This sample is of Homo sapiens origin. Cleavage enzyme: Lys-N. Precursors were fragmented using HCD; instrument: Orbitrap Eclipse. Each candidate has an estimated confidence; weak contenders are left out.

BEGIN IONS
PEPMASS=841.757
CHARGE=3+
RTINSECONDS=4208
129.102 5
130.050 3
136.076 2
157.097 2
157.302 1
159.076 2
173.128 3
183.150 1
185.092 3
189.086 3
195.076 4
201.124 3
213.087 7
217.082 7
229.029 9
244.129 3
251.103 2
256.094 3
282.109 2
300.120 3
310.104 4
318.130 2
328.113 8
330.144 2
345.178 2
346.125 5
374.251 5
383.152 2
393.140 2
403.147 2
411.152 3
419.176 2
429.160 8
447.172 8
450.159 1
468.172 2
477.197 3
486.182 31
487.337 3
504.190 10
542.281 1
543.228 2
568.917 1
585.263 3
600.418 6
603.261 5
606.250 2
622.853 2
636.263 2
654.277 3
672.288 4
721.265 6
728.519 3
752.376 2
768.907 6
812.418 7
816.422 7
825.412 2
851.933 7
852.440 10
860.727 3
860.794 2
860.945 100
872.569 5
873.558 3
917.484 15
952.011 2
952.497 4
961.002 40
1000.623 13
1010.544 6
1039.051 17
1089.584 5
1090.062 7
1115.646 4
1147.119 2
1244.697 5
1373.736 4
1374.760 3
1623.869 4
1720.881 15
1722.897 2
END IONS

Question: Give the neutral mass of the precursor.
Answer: Evaluating 3 × (m/z − 1.00728) gives 2522.249 Da.

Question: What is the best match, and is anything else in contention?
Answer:
* [Acetyl]-STDTGVSLPSYEEDQGSKLIRKA | 99%

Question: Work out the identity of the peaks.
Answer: 129.102 int(GV-CO), 130.050 b_1, 136.076 imm(Y), 157.097 int(GV), 159.076 int(TG), 185.092 int(PS), 189.086 int(TD-CO), 201.124 y_2-NH3, 213.087 b_2-H2O, 217.082 int(TD), 244.129 int(GVS), 251.103 int(SY), 318.130 a_3, 328.113 b_3-H2O, 345.178 int(TGVS), 346.125 b_3, 374.251 y_3, 419.176 a_4, 429.160 b_4-H2O, 447.172 b_4, 477.197 int(PSYE), 486.182 b_5-H2O, 487.337 y_4, 504.190 b_5, 600.418 y_5, 603.261 b_6, 622.853 y_11 2+, 672.288 b_7-H2O, 721.265 int(PSYEED), 728.519 y_6, 768.907 y_13 2+, 812.418 y_14 2+, 851.933 y_15-H2O 2+, 852.440 y_15-NH3 2+, 860.945 y_15 2+, 872.569 y_8, 917.484 y_16 2+, 952.011 y_17-H2O 2+, 952.497 y_17-NH3 2+, 961.002 y_17 2+, 1000.623 y_9, 1010.544 y_18 2+, 1039.051 y_19 2+, 1089.584 y_20 2+, 1115.646 y_10, 1244.697 y_11, 1373.736 y_12, 1720.881 y_15

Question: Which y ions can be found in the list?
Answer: y3, y4, y5, y6, y8, y9, y10, y11, y12, y13, y14, y15, y16, y17, y18, y19 and y20.